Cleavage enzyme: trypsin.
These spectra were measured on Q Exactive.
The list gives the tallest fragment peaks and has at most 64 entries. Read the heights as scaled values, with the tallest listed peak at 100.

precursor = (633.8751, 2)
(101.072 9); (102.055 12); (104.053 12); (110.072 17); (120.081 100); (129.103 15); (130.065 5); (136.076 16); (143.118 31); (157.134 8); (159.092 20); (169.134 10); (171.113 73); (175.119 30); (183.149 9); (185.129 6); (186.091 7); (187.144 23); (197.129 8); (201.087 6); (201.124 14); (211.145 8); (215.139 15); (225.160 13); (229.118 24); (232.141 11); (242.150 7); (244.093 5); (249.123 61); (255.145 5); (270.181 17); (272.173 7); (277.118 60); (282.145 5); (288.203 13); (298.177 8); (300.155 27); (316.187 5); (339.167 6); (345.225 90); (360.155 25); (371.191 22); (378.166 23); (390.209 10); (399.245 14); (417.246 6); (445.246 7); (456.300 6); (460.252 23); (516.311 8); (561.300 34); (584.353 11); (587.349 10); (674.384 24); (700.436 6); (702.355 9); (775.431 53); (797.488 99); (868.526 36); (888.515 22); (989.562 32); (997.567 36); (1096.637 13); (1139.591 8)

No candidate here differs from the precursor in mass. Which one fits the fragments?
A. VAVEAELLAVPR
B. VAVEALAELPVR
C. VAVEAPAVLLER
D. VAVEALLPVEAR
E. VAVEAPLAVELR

Answer: E

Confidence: near certain, 99%
Matched peaks: immonium E at 102.06; a2 at 143.12; b2 at 171.11; y1 at 175.12; b3 at 270.18; int. AVE-18 at 282.15; y2 at 288.20; int. AVE at 300.16; int. AVEA at 371.19; y7^2 at 399.25; y3 at 417.25; y4 at 516.31; y5 at 587.35; y6 at 700.44; y7 at 797.49; y8 at 868.53; y9 at 997.57; y10 at 1096.64